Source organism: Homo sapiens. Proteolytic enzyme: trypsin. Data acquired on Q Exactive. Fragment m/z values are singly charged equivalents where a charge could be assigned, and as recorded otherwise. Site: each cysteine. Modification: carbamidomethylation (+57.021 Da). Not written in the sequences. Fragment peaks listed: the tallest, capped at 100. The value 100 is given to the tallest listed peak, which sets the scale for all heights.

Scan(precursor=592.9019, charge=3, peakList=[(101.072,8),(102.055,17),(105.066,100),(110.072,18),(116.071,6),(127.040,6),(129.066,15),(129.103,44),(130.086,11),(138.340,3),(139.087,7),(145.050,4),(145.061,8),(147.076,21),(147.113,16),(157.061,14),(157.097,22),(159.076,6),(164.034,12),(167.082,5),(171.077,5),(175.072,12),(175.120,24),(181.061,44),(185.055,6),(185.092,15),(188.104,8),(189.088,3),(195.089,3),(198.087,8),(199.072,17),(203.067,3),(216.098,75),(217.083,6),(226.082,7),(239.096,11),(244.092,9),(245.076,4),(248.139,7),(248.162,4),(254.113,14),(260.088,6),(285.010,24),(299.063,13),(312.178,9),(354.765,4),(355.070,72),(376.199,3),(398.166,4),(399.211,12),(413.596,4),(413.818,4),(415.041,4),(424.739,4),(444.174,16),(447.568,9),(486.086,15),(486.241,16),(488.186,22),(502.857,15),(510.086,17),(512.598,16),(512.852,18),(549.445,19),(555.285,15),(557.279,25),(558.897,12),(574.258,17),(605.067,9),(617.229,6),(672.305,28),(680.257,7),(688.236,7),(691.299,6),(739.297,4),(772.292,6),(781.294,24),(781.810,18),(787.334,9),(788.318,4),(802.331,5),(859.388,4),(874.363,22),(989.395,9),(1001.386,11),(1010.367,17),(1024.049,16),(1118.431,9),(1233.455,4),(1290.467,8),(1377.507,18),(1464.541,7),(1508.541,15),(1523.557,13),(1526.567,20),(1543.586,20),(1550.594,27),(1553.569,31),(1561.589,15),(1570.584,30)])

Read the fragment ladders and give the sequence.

The precursor appears at m/z 592.9019 with charge 3+; its neutral mass is 1775.684 Da.

y fragments, read from the C-terminus, starting with one water and one proton (19.018):
y1 175.120: +156.102 = R
y2 312.178: +137.058 = H
y3 399.211: +87.033 = S
y4 486.241: +87.030 = S
y5 557.279: +71.038 = A
y6 672.305: +115.026 = D
y7 787.334: +115.029 = D
y8 874.363: +87.029 = S
y9 989.395: +115.032 = D
y10 1118.431: +129.036 = E
y11 1233.455: +115.024 = D
y12 1290.467: +57.012 = G
y13 1377.507: +87.040 = S
y14 1464.541: +87.034 = S
y15 1561.589: +97.048 = P
Remainder from the last y ion to MH+: 215.10 = possibly N + T, or Q + S (order not shown)

Reading from the N-terminal end, the b series starts at a proton (1.007):
b2 216.098: +215.091 = possibly N + T, or Q + S (order not shown)
b 788.318: +572.220 = a stretch that the mass alone does not identify

Together the steps give <215.091>PSSGDEDSDDASSHR, with each open stretch written as its mass.

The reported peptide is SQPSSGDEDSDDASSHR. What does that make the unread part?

- SQ: calculated 215.091, observed 215.091
Whole peptide: calculated 1775.683 Da, measured 1775.684.

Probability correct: 99%
Peak identities: 101.072 is immonium Q | 102.055 is immonium E | 110.072 is immonium H | 175.120 is y1+ | 188.104 is a2+ | 198.087 is b2-H2O+ | 199.072 is b2-NH3+ | 216.098 is b2+ | 260.088 is int SGD | 312.178 is y2+ | 399.211 is y3+ | 444.174 is int PSSGD | 486.241 is y4+ | 557.279 is y5+ | 617.229 is y11++ | 672.305 is y6+ | 680.257 is y13-H2O++ | 772.292 is y15-H2O++ | 781.294 is y15++ | 787.334 is y7+ | 788.318 is b8+ | 874.363 is y8+ | 989.395 is y9+ | 1118.431 is y10+ | 1233.455 is y11+ | 1290.467 is y12+ | 1377.507 is y13+ | 1464.541 is y14+ | 1543.586 is y15-H2O+ | 1561.589 is y15+